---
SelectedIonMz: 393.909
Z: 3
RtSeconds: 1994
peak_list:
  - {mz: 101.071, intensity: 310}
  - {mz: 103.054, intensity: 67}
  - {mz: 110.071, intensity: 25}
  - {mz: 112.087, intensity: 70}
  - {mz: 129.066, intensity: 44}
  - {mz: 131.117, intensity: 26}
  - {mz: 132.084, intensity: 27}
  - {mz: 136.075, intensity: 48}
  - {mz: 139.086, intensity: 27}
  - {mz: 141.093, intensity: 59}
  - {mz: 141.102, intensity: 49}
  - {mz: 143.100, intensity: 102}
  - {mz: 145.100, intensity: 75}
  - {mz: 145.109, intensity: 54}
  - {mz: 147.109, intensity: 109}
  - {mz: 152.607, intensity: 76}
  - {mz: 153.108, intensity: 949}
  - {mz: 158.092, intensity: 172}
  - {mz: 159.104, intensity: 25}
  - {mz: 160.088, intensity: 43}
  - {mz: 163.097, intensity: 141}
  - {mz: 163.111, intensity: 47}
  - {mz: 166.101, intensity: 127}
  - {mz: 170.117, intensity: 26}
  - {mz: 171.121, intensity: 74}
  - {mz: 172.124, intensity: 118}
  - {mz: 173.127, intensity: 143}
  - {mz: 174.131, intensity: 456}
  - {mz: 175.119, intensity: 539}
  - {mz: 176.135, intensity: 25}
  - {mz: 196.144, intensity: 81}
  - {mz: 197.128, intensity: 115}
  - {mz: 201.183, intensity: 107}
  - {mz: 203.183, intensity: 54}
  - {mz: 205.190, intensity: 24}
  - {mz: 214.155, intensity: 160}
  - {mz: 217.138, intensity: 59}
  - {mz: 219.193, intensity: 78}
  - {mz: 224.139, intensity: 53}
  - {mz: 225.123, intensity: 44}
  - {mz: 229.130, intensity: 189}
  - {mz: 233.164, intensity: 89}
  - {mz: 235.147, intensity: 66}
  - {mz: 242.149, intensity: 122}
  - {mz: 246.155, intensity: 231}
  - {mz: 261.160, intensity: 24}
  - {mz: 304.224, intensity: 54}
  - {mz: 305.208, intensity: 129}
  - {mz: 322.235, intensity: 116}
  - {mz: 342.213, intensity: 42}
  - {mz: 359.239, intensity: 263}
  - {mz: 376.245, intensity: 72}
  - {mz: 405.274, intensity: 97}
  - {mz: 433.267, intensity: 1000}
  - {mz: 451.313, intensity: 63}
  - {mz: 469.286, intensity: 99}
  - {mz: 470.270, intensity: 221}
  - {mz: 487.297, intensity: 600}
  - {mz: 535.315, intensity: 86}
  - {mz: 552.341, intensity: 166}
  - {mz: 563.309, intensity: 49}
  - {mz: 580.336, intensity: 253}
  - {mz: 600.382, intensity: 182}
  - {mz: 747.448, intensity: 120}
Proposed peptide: (+304.21)-QFLQIAR
How sure: 50%
Runners-up: (+304.21)-QFIQLAR [50%]
These differ only by I and L, which have the same mass.
Annotation under the best match: 101.071 (immonium Q), 112.087 (immonium R-NH3), 158.092 (y1-NH3), 175.119 (y1), 214.155 (int LQ-CO), 229.130 (y2-NH3), 233.164 (int FL-CO), 242.149 (int LQ), 246.155 (y2), 261.160 (int FL), 342.213 (y3-NH3), 359.239 (y3), 405.274 (a1), 433.267 (b1), 469.286 (y4-H2O), 470.270 (y4-NH3), 487.297 (y4), 552.341 (a2), 563.309 (b2-NH3), 580.336 (b2), 600.382 (y5), 747.448 (y6)

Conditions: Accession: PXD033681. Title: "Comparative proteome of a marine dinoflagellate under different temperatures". Source organism: Prorocentrum donghaiense. The sample: material: cells; medium: K medium in filtered seawater (30 psu); itraq mix: 19, 22, 25 and 28 °C, two biological replicates each. Digestion enzyme: trypsin. Tandem mass spectra were obtained on Q Exactive by means of HCD fragmentation.